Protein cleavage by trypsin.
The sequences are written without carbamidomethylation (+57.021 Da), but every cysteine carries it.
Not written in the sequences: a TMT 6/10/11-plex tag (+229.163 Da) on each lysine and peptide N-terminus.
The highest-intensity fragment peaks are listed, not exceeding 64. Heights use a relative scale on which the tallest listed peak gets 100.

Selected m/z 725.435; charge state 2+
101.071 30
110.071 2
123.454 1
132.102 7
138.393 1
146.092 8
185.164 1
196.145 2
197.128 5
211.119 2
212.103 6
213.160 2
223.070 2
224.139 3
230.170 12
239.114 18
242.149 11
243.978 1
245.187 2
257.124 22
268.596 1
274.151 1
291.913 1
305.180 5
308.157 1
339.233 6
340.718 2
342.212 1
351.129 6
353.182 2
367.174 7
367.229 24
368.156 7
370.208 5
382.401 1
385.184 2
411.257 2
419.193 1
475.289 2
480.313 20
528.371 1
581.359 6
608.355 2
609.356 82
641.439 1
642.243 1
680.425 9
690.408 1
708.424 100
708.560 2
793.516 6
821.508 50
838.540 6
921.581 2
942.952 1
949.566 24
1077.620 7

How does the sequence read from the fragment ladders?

A neutral mass of 1448.855 Da follows from the precursor at m/z 725.435 with charge 2+.

b ladder (N-terminus first), start = proton (1.007):
b1 367.229: +366.222 = H with the terminal +229.16
b2 480.313: +113.084 = L/I
b3 609.356: +129.043 = E
b4 708.424: +99.068 = V
b5 821.508: +113.084 = L/I
b6 949.566: +128.058 = Q
b7 1077.620: +128.054 = Q
Delta mass, final b ion to full peptide (MH+ minus water): 354.23 = a gap that this step does not resolve

Combined: HLEVLQQ[gap 354.23]. These steps give only the mass of each gap. I and L are not distinguished.

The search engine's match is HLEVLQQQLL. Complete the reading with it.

The gap of 354.23 is QLL, calculated 354.227.
The whole peptide comes to 1448.855 Da, against 1448.855 measured.

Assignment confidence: confident, 99%
Fragment assignments: Q immonium (101.071), H immonium (110.071), y1 (132.102), internal VL-28 (185.164), internal VL (213.160), intact tag (230.170), internal LQ (242.149), y2 (245.187), internal QQ (257.124), a1 (339.233), b1 (367.229), internal LQQ (370.208), internal QQQ (385.184), b5^2 (411.257), b6^2 (475.289), b2 (480.313), a3 (581.359), b3 (609.356), a4 (680.425), b4-18 (690.408), b4 (708.424), a5 (793.516), b5 (821.508), b6 (949.566), b7 (1077.620)